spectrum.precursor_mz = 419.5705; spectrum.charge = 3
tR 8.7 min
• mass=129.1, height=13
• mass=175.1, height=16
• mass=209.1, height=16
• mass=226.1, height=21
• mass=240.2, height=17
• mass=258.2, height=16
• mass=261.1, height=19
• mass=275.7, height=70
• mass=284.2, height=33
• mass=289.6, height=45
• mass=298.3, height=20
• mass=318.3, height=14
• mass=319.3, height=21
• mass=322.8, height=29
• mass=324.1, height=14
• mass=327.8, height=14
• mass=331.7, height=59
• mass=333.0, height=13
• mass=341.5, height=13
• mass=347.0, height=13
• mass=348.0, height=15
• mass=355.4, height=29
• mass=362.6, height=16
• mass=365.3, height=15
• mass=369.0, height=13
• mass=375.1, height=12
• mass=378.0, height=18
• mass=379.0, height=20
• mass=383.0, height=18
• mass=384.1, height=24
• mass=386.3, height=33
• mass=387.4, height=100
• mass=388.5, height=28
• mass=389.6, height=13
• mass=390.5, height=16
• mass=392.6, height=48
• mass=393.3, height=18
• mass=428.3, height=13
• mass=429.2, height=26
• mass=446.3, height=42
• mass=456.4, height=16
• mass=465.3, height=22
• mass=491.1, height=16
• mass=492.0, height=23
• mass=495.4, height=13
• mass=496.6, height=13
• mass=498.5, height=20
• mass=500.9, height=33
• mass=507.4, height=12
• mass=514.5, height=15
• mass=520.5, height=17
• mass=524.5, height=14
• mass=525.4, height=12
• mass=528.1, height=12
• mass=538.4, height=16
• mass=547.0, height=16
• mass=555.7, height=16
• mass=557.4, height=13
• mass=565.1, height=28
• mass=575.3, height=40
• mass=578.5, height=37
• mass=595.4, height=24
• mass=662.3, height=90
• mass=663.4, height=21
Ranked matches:
  KKAPGLSEQNGK | 99%
Modified residues: none | Chemical formula: C53H93N17O18 | Bonds covered: 6 of 11 | Order not fixed by the main ion series: A3-L6, N10-K12
Peak assignments: 298.3 [b6^2], 318.3 [y3], 331.7 [y6^2], 446.3 [y4], 465.3 [y9^2 or b5-NH3], 500.9 [y10^2], 565.1 [y11^2], 575.3 [y5], 595.4 [b6], 662.3 [y6], 663.4 [y6 isotope]

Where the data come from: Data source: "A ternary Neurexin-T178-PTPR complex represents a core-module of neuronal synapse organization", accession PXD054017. Species listed for the study: Mus musculus and Rattus norvegicus. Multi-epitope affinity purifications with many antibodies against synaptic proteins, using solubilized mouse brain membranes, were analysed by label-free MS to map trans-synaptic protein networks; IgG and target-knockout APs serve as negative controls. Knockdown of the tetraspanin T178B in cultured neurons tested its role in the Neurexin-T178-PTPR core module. Conditions of this sample: material: brain membrane fraction; treatment: affinity purification with anti-NRX1-3; method: Orbitrap Elite, CID top10. The protease here was trypsin. Ions fragmented via CID. Expect fragment mass errors of up to 0.5 m/z.